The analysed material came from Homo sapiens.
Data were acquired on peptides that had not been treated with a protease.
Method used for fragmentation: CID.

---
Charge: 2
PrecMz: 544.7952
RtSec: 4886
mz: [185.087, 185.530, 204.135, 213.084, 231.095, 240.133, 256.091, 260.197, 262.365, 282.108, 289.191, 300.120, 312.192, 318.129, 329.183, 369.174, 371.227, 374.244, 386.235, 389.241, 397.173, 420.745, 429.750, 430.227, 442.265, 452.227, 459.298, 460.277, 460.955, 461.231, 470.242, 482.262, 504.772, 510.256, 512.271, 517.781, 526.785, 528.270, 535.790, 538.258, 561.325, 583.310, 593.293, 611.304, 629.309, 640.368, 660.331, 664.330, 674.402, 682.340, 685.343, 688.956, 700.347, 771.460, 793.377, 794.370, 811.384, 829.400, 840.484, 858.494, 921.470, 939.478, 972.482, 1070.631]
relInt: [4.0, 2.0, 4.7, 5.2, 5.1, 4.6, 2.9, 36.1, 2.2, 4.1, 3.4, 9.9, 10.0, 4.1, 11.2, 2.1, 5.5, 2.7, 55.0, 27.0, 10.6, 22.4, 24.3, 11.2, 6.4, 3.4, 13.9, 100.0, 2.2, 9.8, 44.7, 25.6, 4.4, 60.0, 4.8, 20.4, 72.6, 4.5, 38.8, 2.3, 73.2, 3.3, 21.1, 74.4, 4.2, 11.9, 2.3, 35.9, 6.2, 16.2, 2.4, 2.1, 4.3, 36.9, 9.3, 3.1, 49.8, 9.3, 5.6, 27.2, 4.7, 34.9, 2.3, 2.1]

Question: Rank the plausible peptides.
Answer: ETSPLTAEKL, 0.99

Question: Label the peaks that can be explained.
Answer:
213.084	b2-H2O
231.095	b2
260.197	y2
300.120	b3-H2O
312.192	int(PLT)
318.129	b3
329.183	int(AEK)
371.227	y3-H2O
386.235	y7^2+
389.241	y3
397.173	b4-H2O
420.745	y8-H2O^2+
429.750	y8^2+
430.227	int(TAEK)
442.265	y4-H2O
460.277	y4
470.242	b9-H2O^2+
510.256	b5-H2O
512.271	int(PLTAE)
528.270	b5
535.790	precursor-H2O^2+
561.325	y5
611.304	b6-H2O
629.309	b6
640.368	int(PLTAEK)
674.402	y6
682.340	b7-H2O
700.347	b7
771.460	y7
811.384	b8-H2O
829.400	b8
840.484	y8-H2O
858.494	y8
939.478	b9-H2O